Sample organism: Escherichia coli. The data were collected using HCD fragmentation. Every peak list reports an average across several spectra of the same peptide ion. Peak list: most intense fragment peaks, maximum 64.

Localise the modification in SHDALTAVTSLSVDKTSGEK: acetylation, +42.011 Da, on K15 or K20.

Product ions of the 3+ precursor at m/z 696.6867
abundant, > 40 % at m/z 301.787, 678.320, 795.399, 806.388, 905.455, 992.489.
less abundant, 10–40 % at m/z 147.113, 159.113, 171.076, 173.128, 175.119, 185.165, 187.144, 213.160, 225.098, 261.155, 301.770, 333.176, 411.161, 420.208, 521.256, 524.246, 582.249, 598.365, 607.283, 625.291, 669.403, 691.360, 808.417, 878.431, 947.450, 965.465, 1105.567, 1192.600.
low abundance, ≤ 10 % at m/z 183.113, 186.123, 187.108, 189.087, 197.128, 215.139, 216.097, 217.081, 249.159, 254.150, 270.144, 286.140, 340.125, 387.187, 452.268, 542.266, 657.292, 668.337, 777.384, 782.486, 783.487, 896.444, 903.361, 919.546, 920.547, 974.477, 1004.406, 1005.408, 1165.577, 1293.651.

ion(s): y1 at 147.113, y4 at 420.208 and y5 at 521.256 | fits: K15 | does not fit: K20. The site is K15, that is, SHDALTAVTSLSVDK(+42.01)TSGEK.

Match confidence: very high
Fragment ions: y1 147.113, SV-CO internal 159.113, TS-H2O internal 171.076, SV internal 187.108, LT-CO internal 187.144, TS internal 189.087, LT-H2O internal 197.128, LT internal 215.139, b2 225.098, DK(+42.01) internal 286.140, y3 333.176, b3 340.125, DK(+42.01)T internal 387.187, b4 411.161, y4 420.208, y5 521.256, b5 524.246, b6-H2O 607.283, b6 625.291, b7-H2O 678.320, y6 691.360, b8-H2O 777.384, b8 795.399, y7 806.388, b17++ 878.431, b9 896.444, y8 905.455, b10-H2O 965.465, y9-H2O 974.477, y9 992.489, y10 1105.567, b12-H2O 1165.577, y11 1192.600, y12 1293.651